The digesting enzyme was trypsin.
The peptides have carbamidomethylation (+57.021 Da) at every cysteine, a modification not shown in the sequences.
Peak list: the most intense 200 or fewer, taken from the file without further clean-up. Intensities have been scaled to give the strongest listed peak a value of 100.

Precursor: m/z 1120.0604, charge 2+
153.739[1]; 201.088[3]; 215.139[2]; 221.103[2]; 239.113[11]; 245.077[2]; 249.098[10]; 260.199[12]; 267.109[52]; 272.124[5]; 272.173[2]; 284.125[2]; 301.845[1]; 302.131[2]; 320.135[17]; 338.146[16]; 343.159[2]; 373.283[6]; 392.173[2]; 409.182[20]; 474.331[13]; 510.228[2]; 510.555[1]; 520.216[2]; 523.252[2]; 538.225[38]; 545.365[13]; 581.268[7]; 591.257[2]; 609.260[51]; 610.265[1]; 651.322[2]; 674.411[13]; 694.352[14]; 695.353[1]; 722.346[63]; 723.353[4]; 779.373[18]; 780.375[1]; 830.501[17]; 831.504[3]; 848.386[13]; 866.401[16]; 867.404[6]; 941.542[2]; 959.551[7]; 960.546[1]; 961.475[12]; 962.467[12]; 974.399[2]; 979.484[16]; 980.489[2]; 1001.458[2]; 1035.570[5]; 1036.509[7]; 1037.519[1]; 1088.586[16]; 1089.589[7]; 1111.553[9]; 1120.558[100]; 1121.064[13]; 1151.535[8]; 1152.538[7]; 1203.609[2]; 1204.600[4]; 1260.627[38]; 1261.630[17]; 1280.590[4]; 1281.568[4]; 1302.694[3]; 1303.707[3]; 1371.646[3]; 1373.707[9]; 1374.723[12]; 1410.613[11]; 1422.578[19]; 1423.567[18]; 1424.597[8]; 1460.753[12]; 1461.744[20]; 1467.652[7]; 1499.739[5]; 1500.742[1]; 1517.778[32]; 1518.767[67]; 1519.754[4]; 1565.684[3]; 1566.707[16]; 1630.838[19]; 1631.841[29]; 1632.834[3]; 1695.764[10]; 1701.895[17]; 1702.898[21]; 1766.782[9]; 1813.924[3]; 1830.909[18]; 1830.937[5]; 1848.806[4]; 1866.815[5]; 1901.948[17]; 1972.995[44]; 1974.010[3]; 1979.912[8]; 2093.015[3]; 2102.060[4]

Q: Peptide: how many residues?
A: Number of residues: 22.

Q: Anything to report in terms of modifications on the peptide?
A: No modification to report.

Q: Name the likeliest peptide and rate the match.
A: HEAAEALGSLGDEEGVEATLLK
Posterior probability: 99%
Runners-up: none close

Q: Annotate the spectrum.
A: 260.199 = y2, 373.283 = y3, 474.331 = y4, 545.365 = y5, 674.411 = y6, 830.501 = y8, 959.551 = y9, 1088.586 = y10, 1203.609 = y11, 1260.627 = y12, 1373.707 = y13, 1460.753 = y14, 1517.778 = y15, 1630.838 = y16, 1701.895 = y17, 1830.937 = y18, 1901.948 = y19, 1972.995 = y20, 2102.060 = y21, 267.109 = b2, 338.146 = b3, 409.182 = b4, 538.225 = b5, 609.260 = b6, 722.346 = b7, 779.373 = b8, 866.401 = b9, 979.484 = b10, 1036.509 = b11, 1151.535 = b12, 1280.590 = b13, 1565.684 = b16, 1866.815 = b19, 1979.912 = b20, 2093.015 = b21, 941.542 = y9-H2O, 1499.739 = y15-H2O, 1813.924 = y18-NH3, 249.098 = b2-H2O, 320.135 = b3-H2O, 520.216 = b5-H2O, 591.257 = b6-H2O, 848.386 = b9-H2O, 961.475 = b10-H2O, 1848.806 = b19-H2O, 239.113 = a2, 510.228 = a5, 581.268 = a6, 694.352 = a7, 1111.553 = parent-NH3++, 201.088 = internal EA, 215.139 = internal TL, 245.077 = internal DE, 272.124 = internal EAA, 343.159 = internal AAEA, 610.265 = b6 13C, 695.353 = a7 13C, 723.353 = b7 13C, 780.375 = b8 13C, 831.504 = y8 13C, 867.404 = b9 13C, 960.546 = y9 13C, 980.489 = b10 13C, 1037.519 = b11 13C, 1089.589 = y10 13C, 1152.538 = b12 13C, 1261.630 = y12 13C, 1500.742 = y15-H2O 13C, 1631.841 = y16 13C, 1632.834 = y16 13C2, 1702.898 = y17 13C, 1974.010 = y20 13C

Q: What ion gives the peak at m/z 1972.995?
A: mz=1972.995; ion=y20; description=the last 20 residues (AAEALGSLGDEEGVEATLLK), charge 1+